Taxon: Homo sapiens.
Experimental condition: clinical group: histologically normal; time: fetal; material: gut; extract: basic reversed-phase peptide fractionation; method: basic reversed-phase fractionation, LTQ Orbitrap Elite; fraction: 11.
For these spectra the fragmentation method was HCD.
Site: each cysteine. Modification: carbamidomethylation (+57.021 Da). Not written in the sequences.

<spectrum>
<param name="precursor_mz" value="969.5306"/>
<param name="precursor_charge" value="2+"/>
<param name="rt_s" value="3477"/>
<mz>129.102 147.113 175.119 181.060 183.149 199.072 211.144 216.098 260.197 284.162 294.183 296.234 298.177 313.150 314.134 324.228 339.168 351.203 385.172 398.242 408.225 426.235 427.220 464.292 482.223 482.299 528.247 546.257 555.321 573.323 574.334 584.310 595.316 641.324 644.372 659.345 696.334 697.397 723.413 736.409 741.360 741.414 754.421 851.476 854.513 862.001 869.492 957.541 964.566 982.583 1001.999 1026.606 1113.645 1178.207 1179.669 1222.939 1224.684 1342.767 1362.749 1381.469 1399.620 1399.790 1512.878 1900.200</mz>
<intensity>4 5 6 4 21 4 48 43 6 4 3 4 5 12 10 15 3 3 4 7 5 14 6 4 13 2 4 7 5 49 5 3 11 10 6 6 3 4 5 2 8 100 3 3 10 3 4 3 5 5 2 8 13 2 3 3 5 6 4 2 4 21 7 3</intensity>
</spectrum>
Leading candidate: SQPLIGTQSTAIPAPTDLK (prob. 0.99)
PTMs: none; Elemental formula: C85H144N22O29; Mass error: -0.2 ppm; Taxon: Homo sapiens; Order taken from the database: S1-Q2, I5-T7, Q8-I12, P13-A14, P15-D17
Peak annotations: y1 at 147.113 | y2 at 260.197 | y5 at 573.323 | y7 at 741.414 | b2 at 216.098 | b3 at 313.150 | b4 at 426.235 | b7 at 697.397 | y1-H2O at 129.102 | y5-H2O at 555.321 | y7-H2O at 723.413 | b2-NH3 at 199.072 | b4-H2O at 408.225 | a4 at 398.242 | int(PL-CO) at 183.149 | int(PL) at 211.144 | int(PTD) at 314.134 | int(PLI) at 324.228 | int(APTD) at 385.172 | int(PTDL) at 427.220 | int(PAPTD) at 482.223 | int(PLIGT) at 482.299